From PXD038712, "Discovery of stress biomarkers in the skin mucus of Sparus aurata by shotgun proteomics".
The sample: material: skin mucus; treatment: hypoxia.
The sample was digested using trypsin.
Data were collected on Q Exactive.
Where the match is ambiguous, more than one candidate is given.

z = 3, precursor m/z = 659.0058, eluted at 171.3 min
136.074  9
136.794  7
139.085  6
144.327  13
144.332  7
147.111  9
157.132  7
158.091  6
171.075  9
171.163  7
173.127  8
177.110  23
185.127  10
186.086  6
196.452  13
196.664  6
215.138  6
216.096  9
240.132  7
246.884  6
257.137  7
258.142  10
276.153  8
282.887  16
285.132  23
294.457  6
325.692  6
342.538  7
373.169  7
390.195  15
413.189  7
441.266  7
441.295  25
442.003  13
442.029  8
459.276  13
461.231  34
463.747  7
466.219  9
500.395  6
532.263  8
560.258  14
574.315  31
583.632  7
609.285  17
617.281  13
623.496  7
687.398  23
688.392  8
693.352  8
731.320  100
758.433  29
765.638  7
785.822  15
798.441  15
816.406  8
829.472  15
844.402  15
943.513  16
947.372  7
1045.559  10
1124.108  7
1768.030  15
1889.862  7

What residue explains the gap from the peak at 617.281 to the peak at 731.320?
Observed difference: 114.039. Matching residue: asparagine (N). Residue mass: 114.043.

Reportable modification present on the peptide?
The answer is no.

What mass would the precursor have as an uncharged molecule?
1973.996 Da, the result of (m/z minus 1.00728) times 3.

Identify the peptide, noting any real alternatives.
- HFAGFGNISTNAAIIANEK: firm, 99%

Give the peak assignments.
731.320 b7, 461.231 y4, 574.315 y5, 758.433 y7, 285.132 b2, 687.398 y6, 609.285 b12²⁺, 943.513 y9, 829.472 y8, 390.195 y3, 844.402 b8, 560.258 b5, 617.281 b6, 185.127 internal-AI, 258.142 y2-H2O, 216.096 internal-TN, 147.111 y1, 466.219 b9²⁺, 276.153 y2, 532.263 a5, 816.406 a8, 373.169 y3-NH3, 413.189 b4, 463.747 y9-NH3²⁺, 157.132 internal-AI-CO, 257.137 a2, 158.091 internal-NA-CO, 186.086 internal-NA

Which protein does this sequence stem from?
Ba1 globin, like (HBE1, A0A671UR14), residues 66 to 84.